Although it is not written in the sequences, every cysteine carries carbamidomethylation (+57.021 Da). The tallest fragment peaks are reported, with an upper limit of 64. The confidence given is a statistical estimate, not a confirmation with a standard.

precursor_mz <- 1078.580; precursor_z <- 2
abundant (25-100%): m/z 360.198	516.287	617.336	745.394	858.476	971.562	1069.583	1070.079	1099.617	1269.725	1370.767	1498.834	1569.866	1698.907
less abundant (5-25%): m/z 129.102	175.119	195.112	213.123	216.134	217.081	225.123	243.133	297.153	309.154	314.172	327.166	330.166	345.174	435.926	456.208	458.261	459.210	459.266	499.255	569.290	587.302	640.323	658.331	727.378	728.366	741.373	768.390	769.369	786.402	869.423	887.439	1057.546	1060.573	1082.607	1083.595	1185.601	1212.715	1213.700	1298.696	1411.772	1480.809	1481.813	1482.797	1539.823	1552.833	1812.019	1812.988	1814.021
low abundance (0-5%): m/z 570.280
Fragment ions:
175.119	y1
360.198	y3
459.266	y4
516.287	y5
617.336	y6
745.394	y7
858.476	y8
971.562	y9
1099.617	y10
1212.715	y11
1269.725	y12
1370.767	y13
1498.834	y14
1569.866	y15
1698.907	y16
216.134	b2
345.174	b3
458.261	b4
587.302	b5
658.331	b6
786.402	b7
887.439	b8
1057.546	b10
1185.601	b11
1298.696	b12
1411.772	b13
1539.823	b14
499.255	y5-17
727.378	y7-18
728.366	y7-17
1480.809	y14-18
1481.813	y14-17
1552.833	y15-17
327.166	b3-18
569.290	b5-18
570.280	b5-17
640.323	b6-18
768.390	b7-18
769.369	b7-17
1069.583	precursor-18^2
1070.079	precursor-17^2
217.081	internal SE
225.123	internal EL-18
243.133	internal EL
314.172	internal LEA
330.166	internal SEL
459.210	internal SELE
Putative peptide: KSELEAQTGLQILQTGVGQR
Reliability: near certain, 99%
Calculated mass: 2155.1597 Da | Intensity explained: 88% | Cleavages seen: 17 of 19 | Taxon: Homo sapiens | Measured neutral mass: 2155.145 Da | Residues whose order the peaks leave open: K1-S2, G18-Q19

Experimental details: The analysed material came from Homo sapiens. How were the ions fragmented? By HCD.